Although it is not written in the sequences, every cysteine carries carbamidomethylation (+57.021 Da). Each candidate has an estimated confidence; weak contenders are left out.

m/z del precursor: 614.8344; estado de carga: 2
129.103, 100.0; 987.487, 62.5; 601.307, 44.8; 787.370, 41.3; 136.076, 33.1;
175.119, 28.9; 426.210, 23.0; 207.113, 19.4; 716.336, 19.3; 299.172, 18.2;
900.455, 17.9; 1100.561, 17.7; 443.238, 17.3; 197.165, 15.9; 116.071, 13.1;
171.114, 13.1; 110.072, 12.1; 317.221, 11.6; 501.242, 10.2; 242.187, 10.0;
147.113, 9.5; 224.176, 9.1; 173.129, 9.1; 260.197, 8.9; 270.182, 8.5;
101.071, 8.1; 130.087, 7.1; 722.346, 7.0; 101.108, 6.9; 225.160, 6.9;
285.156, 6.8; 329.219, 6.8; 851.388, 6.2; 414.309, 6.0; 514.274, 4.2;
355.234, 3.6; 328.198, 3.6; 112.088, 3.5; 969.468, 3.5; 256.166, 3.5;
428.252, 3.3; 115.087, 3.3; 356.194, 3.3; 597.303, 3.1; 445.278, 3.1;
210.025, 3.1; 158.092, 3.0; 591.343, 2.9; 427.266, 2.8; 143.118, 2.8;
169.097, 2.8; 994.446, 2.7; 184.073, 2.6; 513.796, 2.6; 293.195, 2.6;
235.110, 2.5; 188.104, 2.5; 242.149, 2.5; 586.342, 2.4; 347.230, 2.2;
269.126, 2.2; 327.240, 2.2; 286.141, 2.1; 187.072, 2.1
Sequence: KLSIADSAPGNR (confidence 99%)
Molecular formula: C51H89N17O18
Monoisotopic mass: 1227.6571 Da
Mass error: -2.4 ppm
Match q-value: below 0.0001
Protein match: Casein kinase substrate phosphoprotein PP28 domain-containing protein (NCU06101, Q7S5I6)
Taxon: Neurospora crassa
Residues the ladder does not order: K1-L2, P9-N11
Ions assigned:
129.103, 100.0 <n/a>; 987.487, 62.5 <y10>; 601.307, 44.8 <y6>; 787.370, 41.3 <y8>; 136.076, 33.1 <n/a>;
175.119, 28.9 <y1>; 426.210, 23.0 <y4-NH3>; 207.113, 19.4 <n/a>; 716.336, 19.3 <y7>; 299.172, 18.2 <n/a>;
900.455, 17.9 <y9>; 1100.561, 17.7 <n/a>; 443.238, 17.3 <y4>; 197.165, 15.9 <n/a>; 116.071, 13.1 <n/a>;
171.114, 13.1 <n/a>; 110.072, 12.1 <n/a>; 317.221, 11.6 <n/a>; 501.242, 10.2 <n/a>; 242.187, 10.0 <b2>;
147.113, 9.5 <n/a>; 224.176, 9.1 <b2-H2O>; 173.129, 9.1 <n/a>; 260.197, 8.9 <n/a>; 270.182, 8.5 <n/a>;
101.071, 8.1 <n/a>; 130.087, 7.1 <n/a>; 722.346, 7.0 <n/a>; 101.108, 6.9 <a1>; 225.160, 6.9 <b2-NH3>;
285.156, 6.8 <n/a>; 329.219, 6.8 <b3>; 851.388, 6.2 <n/a>; 414.309, 6.0 <n/a>; 514.274, 4.2 <y5>;
355.234, 3.6 <n/a>; 328.198, 3.6 <n/a>; 112.088, 3.5 <immonium R-NH3>; 969.468, 3.5 <y10-H2O>; 256.166, 3.5 <n/a>;
428.252, 3.3 <n/a>; 115.087, 3.3 <n/a>; 356.194, 3.3 <n/a>; 597.303, 3.1 <n/a>; 445.278, 3.1 <n/a>;
210.025, 3.1 <n/a>; 158.092, 3.0 <y1-NH3>; 591.343, 2.9 <n/a>; 427.266, 2.8 <n/a>; 143.118, 2.8 <n/a>;
169.097, 2.8 <AP internal>; 994.446, 2.7 <n/a>; 184.073, 2.6 <n/a>; 513.796, 2.6 <n/a>; 293.195, 2.6 <n/a>;
235.110, 2.5 <n/a>; 188.104, 2.5 <n/a>; 242.149, 2.5 <n/a>; 586.342, 2.4 <n/a>; 347.230, 2.2 <n/a>;
269.126, 2.2 <PGN internal>; 327.240, 2.2 <n/a>; 286.141, 2.1 <n/a>; 187.072, 2.1 <AD internal>

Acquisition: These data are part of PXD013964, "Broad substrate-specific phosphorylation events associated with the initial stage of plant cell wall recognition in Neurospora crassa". Sample source (organism): Neurospora crassa. The peptides result from digestion with trypsin. Instrument for these spectra: Q Exactive.